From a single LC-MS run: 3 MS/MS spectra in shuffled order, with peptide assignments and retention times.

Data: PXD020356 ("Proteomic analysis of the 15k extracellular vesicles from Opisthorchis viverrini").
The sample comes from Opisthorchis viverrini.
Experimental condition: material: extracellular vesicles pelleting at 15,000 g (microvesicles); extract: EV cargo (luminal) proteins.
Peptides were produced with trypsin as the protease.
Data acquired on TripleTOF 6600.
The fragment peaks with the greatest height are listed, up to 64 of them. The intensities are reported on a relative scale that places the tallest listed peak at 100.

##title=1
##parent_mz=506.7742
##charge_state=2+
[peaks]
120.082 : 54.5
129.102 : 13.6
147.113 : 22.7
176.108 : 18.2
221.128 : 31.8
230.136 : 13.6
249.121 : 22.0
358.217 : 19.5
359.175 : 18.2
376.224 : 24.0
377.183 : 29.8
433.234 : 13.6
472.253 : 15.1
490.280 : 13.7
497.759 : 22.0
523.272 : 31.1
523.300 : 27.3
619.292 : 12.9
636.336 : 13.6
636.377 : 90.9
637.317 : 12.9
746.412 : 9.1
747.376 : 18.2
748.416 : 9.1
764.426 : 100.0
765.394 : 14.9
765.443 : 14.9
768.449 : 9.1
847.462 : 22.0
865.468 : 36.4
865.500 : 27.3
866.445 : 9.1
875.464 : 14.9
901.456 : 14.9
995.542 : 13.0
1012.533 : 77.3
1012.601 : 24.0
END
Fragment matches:
147.113: y1 +K
376.224: y3 +TQ
636.377: y5 +LF
764.426: y6 +Q
865.468: y7 +T
249.121: b2 +FT
377.183: b3 +Q
866.445: b7
129.102: y1-H2O
746.412: y6-H2O
847.462: y7-H2O
359.175: b3-H2O
472.253: b4-H2O
221.128: a2
120.082: F immonium
Shortlist: {"FTQLFTQK": "strong, 95%"}
RT: 23.0 min

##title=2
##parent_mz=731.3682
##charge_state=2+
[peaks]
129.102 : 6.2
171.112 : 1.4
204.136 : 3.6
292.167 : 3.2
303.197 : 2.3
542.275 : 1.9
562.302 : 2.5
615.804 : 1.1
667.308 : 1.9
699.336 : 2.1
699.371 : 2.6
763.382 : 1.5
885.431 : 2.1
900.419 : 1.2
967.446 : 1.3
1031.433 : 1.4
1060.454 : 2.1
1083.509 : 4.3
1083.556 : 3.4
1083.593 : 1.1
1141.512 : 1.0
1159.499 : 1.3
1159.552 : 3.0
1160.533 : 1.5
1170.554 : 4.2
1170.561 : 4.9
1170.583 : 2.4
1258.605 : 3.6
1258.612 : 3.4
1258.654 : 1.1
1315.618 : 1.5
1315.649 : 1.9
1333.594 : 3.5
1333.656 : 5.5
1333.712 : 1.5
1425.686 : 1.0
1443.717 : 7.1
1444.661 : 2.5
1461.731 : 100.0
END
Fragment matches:
204.136: y2 +GK
303.197: y3 +V
562.302: y5 +C[+57.0215]V
699.371: y6 +H
885.431: y7 +W
1083.556: y9 +PT
542.275: y9(2+)
1170.583: y10 +S
1333.656: y11 +Y
667.308: y11(2+)
292.167: b2 +KY
763.382: b6
900.419: b7 +H
1060.454: b8 +C[+57.0215]
1159.552: b9 +V
1258.605: b10 +V
1315.618: b11 +G
129.102: y1-H2O
1141.512: b9-H2O
1461.731: prec
Shortlist: {"KYSPTWHC[+57.0215]VVGK": "very strong, 99%"}
RT: 17.6 min

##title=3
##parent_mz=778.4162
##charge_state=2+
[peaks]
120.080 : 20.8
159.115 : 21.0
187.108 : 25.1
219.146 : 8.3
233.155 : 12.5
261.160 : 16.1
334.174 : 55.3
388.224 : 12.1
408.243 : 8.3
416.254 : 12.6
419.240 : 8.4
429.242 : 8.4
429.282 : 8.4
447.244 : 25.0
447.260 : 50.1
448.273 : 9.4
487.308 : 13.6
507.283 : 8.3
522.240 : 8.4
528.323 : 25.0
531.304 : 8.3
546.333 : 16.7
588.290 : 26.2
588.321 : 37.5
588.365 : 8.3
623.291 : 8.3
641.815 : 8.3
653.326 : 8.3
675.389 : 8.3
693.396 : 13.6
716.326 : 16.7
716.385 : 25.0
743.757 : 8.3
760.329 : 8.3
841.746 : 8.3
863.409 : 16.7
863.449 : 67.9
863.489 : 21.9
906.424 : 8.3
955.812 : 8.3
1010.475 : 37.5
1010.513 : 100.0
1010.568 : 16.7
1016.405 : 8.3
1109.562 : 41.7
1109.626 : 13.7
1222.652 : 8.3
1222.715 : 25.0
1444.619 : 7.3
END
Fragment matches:
416.254: y3 +QLR
588.321: y5 +GD
863.449: y7 +FQ
1010.513: y8 +F
1109.562: y9 +V
1222.652: y10 +L
187.108: b2 +SV
334.174: b3 +F
447.260: b4 +L
546.333: b5 +V
693.396: b6 +F
429.242: b4-H2O
528.323: b5-H2O
675.389: b6-H2O
159.115: a2
261.160: int(FL)
120.080: F immonium
Shortlist: {"SVFLVFFQGDQLR": "very strong, 99%"}
RT: 38.2 min